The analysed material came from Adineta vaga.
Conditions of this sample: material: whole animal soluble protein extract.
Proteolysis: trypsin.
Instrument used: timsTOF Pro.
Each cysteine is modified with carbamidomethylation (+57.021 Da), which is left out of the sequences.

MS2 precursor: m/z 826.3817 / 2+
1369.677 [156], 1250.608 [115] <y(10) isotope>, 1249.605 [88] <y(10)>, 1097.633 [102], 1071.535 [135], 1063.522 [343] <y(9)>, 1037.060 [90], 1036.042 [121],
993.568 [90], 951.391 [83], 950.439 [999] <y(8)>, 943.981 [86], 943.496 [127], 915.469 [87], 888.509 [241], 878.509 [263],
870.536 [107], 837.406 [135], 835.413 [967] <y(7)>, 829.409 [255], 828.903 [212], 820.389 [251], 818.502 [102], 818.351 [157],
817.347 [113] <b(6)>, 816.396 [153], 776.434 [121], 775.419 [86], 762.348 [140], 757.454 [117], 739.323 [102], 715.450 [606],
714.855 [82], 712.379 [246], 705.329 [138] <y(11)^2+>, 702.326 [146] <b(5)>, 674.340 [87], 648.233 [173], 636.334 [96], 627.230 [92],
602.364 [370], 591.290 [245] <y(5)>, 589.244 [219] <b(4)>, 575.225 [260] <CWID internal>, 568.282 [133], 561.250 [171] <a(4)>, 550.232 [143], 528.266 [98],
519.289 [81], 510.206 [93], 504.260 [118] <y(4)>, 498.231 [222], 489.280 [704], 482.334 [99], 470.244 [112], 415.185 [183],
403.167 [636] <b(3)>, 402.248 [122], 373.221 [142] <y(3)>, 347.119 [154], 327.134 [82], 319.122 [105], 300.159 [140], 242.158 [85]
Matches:
- LECWIDPFSMTPR, probability 65%
- LECWIDPFAM[+15.9949]TPR, probability 30%
Measured neutral mass: 1650.749 Da